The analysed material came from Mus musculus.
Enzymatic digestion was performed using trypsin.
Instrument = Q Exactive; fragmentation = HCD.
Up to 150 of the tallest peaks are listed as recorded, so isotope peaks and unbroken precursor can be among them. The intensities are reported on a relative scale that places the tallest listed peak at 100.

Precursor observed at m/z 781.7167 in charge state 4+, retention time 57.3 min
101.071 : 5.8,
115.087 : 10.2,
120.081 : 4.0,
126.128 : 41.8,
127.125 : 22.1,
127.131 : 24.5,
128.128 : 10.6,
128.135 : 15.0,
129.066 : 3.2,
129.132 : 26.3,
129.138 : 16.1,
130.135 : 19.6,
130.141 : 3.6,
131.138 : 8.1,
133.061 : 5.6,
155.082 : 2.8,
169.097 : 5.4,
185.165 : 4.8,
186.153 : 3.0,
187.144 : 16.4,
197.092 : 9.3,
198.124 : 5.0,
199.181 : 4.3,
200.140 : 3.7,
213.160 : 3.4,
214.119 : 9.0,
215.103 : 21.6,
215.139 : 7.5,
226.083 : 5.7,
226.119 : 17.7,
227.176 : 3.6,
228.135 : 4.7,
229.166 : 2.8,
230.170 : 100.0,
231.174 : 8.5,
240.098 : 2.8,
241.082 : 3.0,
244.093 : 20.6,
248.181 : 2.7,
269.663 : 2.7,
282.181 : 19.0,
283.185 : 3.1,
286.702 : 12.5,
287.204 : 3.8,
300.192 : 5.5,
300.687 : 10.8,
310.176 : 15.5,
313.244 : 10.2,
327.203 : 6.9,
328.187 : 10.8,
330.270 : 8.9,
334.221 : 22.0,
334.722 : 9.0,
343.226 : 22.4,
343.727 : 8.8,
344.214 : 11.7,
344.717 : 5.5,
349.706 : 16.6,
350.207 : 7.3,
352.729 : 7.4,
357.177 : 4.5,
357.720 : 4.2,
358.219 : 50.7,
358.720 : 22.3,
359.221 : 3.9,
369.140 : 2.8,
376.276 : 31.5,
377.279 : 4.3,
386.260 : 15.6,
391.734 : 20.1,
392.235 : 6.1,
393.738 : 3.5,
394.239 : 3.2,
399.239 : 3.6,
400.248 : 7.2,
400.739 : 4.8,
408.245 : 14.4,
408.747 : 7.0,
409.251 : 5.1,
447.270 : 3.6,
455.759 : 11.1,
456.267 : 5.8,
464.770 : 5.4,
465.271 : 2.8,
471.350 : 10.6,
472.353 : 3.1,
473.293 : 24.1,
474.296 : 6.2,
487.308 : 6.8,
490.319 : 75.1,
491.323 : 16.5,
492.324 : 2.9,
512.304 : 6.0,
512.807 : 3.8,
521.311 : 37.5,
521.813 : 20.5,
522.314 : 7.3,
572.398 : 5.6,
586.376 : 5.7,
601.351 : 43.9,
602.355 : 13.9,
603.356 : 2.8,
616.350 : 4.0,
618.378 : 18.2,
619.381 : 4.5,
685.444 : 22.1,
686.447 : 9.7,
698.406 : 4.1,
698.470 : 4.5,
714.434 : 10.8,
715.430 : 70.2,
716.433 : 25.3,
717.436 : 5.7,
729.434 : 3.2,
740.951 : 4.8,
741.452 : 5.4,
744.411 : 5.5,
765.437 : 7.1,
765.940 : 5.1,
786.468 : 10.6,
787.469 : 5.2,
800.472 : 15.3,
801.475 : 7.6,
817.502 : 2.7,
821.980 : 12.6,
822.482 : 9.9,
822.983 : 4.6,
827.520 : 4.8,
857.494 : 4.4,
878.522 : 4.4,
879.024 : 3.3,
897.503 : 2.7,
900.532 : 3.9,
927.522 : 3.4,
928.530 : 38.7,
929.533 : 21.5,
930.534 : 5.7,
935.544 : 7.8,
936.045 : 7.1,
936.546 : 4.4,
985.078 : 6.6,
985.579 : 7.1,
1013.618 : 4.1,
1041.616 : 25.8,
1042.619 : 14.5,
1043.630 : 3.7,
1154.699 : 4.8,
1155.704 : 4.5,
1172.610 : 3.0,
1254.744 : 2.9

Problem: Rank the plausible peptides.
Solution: (ac)-ATLK(tmt)DQLIVDLLK(tmt)EEQAPQNK(tmt) (99%)

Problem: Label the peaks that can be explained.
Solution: 101.07 (imm Q) | 126.13 (reporter) | 127.13 (reporter) | 127.13 (reporter) | 128.13 (reporter) | 128.14 (reporter) | 129.13 (reporter) | 129.14 (reporter) | 130.14 (reporter) | 130.14 (reporter) | 131.14 (reporter) | 169.10 (int(AP)) | 185.17 (int(IV-CO)) | 187.14 (int(TL-CO)) | 197.09 (b2-H2O) | 198.12 (int(PQ-CO)) | 199.18 (int(LI-CO)) | 213.16 (int(IV)) | 215.10 (b2) | 215.14 (int(TL)) | 226.12 (int(PQ)) | 227.18 (int(LI)) | 230.17 (cleaved tag) | 231.17 (cleaved tag M+1) | 244.09 (int(DQ)) | 300.19 (a3) | 310.18 (b3-H2O) | 328.19 (b3) | 334.22 (b4-H2O++) | 334.72 (b4-H2O++ M+1) | 343.23 (b4++) | 343.73 (b4++ M+1) | 349.71 (y4-NH3++) | 350.21 (y4-NH3++ M+1) | 357.18 (int(DQL)) | 358.22 (y4++) | 358.72 (y4++ M+1) | 359.22 (y4++ M+2) | 376.28 (y1) | 377.28 (y1 M+1) | 391.73 (b5-H2O++) | 392.24 (b5-H2O++ M+1) | 393.74 (y5++) | 394.24 (y5++ M+1) | 400.74 (b5++) | 455.76 (b6-H2O++) | 464.77 (b6++) | 465.27 (b6++ M+1) | 471.35 (int(LK(tmt))) | 472.35 (int(LK(tmt)) M+1) | 473.29 (y2-NH3) | 474.30 (y2-NH3 M+1) | 487.31 (int(K(tmt)E)) | 490.32 (y2) | 491.32 (y2 M+1) | 492.32 (y2 M+2) | 512.30 (b7-H2O++) | 512.81 (b7-H2O++ M+1) | 521.31 (b7++) | 521.81 (b7++ M+1) | 522.31 (b7++ M+2) | 572.40 (int(TLK(tmt))) | 586.38 (int(LK(tmt)D)) | 601.35 (y3-NH3) | 602.36 (y3-NH3 M+1) | 603.36 (y3-NH3 M+2) | 616.35 (int(K(tmt)EE)) | 618.38 (y3) | 619.38 (y3 M+1) | 685.44 (b4) | 686.45 (b4 M+1) | 698.41 (y4-NH3) | 714.43 (int(LK(tmt)DQ)) | 715.43 (y4) | 716.43 (y4 M+1) | 717.44 (y4 M+2) | 729.43 (int(LK(tmt)EE)) | 744.41 (int(K(tmt)EEQ)) | 765.44 (y9++) | 765.94 (y9++ M+1) | 786.47 (y5) | 787.47 (y5 M+1) | 800.47 (b5) | 801.48 (b5 M+1) | 821.98 (y10++) | 822.48 (y10++ M+1) | 822.98 (y10++ M+2) | 878.52 (y11++) | 879.02 (y11++ M+1) | 897.50 (y6-NH3) | 900.53 (a6) | 927.52 (y12-NH3++) | 928.53 (b6) | 929.53 (b6 M+1) | 930.53 (b6 M+2) | 1013.62 (a7) | 1041.62 (b7) | 1042.62 (b7 M+1) | 1043.63 (b7 M+2) | 1154.70 (b8) | 1155.70 (b8 M+1) | 1172.61 (y8)

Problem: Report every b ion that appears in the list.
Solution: b2, b3, b4, b5, b6, b7 and b8.

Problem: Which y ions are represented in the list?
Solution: y1, y2, y3, y4, y5, y8, y9, y10 and y11.